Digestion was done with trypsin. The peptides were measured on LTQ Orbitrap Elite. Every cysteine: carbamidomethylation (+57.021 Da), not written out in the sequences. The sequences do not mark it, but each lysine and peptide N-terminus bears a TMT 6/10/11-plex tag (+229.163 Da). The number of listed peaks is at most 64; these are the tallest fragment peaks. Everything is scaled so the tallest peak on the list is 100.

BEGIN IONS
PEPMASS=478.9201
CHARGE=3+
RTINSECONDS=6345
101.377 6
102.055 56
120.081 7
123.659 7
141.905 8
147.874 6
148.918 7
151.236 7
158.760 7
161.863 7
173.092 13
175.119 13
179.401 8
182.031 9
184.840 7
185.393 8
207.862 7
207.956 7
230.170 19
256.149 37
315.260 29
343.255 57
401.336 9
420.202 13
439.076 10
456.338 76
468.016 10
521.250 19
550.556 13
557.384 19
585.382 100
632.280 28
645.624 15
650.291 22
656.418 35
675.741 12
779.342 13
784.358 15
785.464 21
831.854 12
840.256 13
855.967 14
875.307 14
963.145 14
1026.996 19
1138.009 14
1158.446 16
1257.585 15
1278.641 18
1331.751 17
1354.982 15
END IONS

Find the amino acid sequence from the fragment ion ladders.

Precursor record: m/z 478.9201 | charge 3+ | neutral mass 1433.738 Da.

y ions: C-terminus first, starting mass water plus a proton (19.018):
y1 175.119: +156.101 = R
y3 420.202: +245.083 = possibly M + N (order not shown)
y4 521.250: +101.048 = T
y5 650.291: +129.041 = E
y6 779.342: +129.051 = E
The gap from the last y ion to the whole peptide (MH+) is 655.40, which corresponds to a gap of unknown composition

Here is the b series, read from the N-terminus and starting from a proton (1.007):
b1 343.255: +342.248 = L/I with the terminal +229.16
b2 456.338: +113.083 = L/I
b3 585.382: +129.044 = E
b4 656.418: +71.036 = A
b5 785.464: +129.046 = E

The steps fix LLEAEET<245.083>R, where a mass stands for residues that they leave open. Each L may be isoleucine.

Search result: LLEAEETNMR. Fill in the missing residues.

245.083 Da is NM, whose residues add up to 245.083.
Total: 1433.739 Da calculated, 1433.738 Da from the precursor.

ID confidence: firm, 99%
Peak identities:
* 585.382 = b(3)
* 456.338 = b(2)
* 343.255 = b(1)
* 102.055 = Imm-E
* 656.418 = b(4)
* 315.260 = a(1)
* 632.280 = y(5)-H2O
* 650.291 = y(5)
* 785.464 = b(5)
* 230.170 = tag ion
* 521.250 = y(4)
* 557.384 = a(3)
* 175.119 = y(1)
* 420.202 = y(3)
* 779.342 = y(6)